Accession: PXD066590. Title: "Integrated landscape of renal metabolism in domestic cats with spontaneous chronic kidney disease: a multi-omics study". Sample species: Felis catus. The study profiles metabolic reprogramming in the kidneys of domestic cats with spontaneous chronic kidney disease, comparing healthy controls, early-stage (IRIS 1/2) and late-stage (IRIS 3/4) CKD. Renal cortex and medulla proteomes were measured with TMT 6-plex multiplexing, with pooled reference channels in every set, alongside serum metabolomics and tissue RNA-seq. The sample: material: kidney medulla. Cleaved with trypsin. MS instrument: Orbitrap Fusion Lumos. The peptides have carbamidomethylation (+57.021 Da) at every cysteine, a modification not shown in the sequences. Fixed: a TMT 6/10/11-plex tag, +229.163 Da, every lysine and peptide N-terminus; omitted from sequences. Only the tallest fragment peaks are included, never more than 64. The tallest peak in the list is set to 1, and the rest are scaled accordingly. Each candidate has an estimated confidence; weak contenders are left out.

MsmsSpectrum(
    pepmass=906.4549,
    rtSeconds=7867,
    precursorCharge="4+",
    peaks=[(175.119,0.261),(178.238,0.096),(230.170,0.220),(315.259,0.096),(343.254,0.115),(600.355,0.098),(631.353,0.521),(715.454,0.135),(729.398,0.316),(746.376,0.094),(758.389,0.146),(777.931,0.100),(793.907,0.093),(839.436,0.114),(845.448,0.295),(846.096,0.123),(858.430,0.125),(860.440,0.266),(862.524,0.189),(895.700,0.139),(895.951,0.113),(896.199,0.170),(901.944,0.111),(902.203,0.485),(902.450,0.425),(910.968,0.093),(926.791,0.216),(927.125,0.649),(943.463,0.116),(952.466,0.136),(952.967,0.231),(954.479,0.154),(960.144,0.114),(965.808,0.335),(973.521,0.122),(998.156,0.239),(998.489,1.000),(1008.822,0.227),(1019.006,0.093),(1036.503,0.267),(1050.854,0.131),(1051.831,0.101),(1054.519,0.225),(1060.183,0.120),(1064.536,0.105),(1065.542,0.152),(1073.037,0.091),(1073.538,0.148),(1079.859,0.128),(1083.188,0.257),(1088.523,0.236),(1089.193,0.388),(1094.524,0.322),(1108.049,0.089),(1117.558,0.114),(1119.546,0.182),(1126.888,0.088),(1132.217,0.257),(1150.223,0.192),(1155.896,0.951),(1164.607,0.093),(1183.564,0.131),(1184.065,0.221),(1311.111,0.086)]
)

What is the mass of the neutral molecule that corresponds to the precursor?
Result 3621.790 Da; calc: (m/z − 1.00728) × 4.

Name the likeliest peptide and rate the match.
LQEEMLQREEAESTLQSFRQDVDNASLAR (secure)

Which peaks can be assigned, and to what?
y1 at 175.119, y6 at 631.353, y7 at 746.376, y8 at 845.448, y10 at 1088.523, y16^2 at 910.968, y17^2 at 954.479, y18^2 at 1019.006, y19^2 at 1054.519, y21^2 at 1183.564, b1 at 343.254, b3 at 600.355, b4 at 729.398, b5 at 860.440, b6 at 973.521, b10^2 at 758.389, b11^2 at 793.907, b12^2 at 858.430, b13^2 at 901.944, b14^2 at 952.466, b16^2 at 1073.037, b21^3 at 926.791, b23^3 at 998.156, b28^3 at 1150.223, y16-NH3^2 at 902.450, b17-NH3^2 at 1108.049, a1 at 315.259, prec-NH3^4 at 902.203, intact tag at 230.170, b21^3 M+1 at 927.125, b14^2 M+1 at 952.967, b16^2 M+1 at 1073.538, y21^2 M+1 at 1184.065

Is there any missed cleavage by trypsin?
2 (after R8 and R19).

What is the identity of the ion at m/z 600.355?
The peak at m/z 600.355 belongs to b3, i.e. the first 3 residues (LQE), charge 1+.

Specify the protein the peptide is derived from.
Vimentin (VIM, A0ABI7YXG4), residues 189 to 217.